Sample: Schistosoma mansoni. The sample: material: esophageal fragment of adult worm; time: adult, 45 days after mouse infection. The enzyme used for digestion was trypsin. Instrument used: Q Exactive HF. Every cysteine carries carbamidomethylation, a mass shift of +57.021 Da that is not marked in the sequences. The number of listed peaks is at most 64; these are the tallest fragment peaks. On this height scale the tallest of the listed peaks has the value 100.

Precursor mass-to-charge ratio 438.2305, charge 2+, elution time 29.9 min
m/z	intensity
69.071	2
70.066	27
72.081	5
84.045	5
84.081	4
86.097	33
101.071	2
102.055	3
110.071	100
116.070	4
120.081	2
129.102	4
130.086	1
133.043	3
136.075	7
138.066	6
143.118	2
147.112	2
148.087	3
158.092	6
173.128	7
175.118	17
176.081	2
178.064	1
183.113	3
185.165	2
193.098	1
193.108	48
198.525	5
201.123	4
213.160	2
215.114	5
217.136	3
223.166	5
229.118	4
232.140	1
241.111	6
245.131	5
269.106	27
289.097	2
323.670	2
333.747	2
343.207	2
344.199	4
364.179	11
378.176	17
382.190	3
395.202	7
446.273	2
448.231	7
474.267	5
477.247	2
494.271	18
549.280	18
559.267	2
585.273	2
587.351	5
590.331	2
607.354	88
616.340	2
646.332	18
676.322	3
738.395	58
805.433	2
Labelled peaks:
110.071 → H immonium
607.354 → y5
738.395 → y6
86.097 → L/I immonium
269.106 → b2
494.271 → y4
175.118 → y1
378.176 → y3-NH3
364.179 → b3-H2O
395.202 → y3
136.075 → Y immonium
241.111 → a2
158.092 → y1-NH3
245.131 → int. ML
215.114 → y2-NH3
72.081 → V immonium
344.199 → int. MLV
217.136 → int. ML-CO
382.190 → b3
213.160 → int. LV
590.331 → y5-NH3
477.247 → y4-NH3
185.165 → int. LV-CO
232.140 → y2
Best match: HMLVYGR [99%]
Modifications: none | Error: -2.2 ppm | Explained intensity: 66% | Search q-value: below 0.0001 | Protein: Mitochondrial-processing peptidase subunit beta (A0A3Q0KC72) | Protein positions: 410-416 | Order not fixed by the main ion series: none